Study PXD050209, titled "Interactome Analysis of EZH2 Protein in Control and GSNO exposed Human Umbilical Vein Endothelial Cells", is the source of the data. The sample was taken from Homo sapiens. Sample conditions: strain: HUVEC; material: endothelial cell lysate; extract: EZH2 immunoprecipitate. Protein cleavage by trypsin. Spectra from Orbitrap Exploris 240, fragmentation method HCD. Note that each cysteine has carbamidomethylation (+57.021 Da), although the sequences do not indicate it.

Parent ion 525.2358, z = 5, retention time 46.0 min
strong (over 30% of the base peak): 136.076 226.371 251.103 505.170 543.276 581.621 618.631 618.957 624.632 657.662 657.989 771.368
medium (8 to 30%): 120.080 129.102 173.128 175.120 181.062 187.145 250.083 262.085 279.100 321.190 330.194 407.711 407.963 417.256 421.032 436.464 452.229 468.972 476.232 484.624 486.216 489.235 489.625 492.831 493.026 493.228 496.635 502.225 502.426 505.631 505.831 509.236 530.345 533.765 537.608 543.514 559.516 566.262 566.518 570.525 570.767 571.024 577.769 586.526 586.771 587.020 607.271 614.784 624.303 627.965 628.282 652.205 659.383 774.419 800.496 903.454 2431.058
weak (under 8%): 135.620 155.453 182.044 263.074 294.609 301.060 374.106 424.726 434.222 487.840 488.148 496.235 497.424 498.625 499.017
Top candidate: NM(+15.99)QDM(+15.99)VEDYRNKYEDEINKR
Estimated probability: 99%
PTMs: oxidation on M2 and oxidation on M5 | Formula: C107H168N32O41S2 | Mass error: -2.3 ppm | Share of listed intensity explained: 35% | Backbone bonds with an ion: 14 of 19 | Species: Homo sapiens
Assignments: 175.120 [y1], 417.256 [y3], 530.345 [y4], 659.383 [y5], 330.194 [y5^2+], 774.419 [y6], 903.454 [y7], 452.229 [y7^2+], 533.765 [y8^2+], 543.276 [y12^3+], 581.621 [y13^3+], 624.632 [y14^3+], 657.662 [y15^3+], 502.426 [y19^5+], 262.085 [b2], 505.170 [b4], 652.205 [b5], 321.190 [y5-H2O^2+], 488.148 [b4-NH3], 136.076 [immonium Y]